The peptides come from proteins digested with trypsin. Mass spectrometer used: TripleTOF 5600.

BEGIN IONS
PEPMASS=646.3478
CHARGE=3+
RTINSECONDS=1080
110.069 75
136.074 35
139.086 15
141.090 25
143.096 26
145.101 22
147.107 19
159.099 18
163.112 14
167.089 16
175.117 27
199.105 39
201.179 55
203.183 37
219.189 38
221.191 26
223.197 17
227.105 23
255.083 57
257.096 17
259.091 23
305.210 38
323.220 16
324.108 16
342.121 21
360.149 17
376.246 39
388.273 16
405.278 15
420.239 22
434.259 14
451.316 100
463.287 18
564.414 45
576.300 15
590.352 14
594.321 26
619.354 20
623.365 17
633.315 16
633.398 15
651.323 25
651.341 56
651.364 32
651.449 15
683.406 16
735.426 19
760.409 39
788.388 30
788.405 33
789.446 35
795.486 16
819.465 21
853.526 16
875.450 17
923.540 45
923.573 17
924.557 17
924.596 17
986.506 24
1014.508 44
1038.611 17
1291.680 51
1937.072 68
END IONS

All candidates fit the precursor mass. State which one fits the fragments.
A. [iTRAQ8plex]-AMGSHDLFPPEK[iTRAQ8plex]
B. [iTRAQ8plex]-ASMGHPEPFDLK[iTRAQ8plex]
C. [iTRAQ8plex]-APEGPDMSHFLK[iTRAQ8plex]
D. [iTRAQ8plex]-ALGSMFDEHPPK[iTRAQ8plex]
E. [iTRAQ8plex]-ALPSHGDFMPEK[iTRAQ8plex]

B

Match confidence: 0.99
Annotation:
110.069,imm. H
305.210,whole tag
376.246,b1
451.316,y1
463.287,b2
594.321,b3
651.341,b4
760.409,a5
788.405,b5
923.540,y5
986.506,a7
1014.508,b7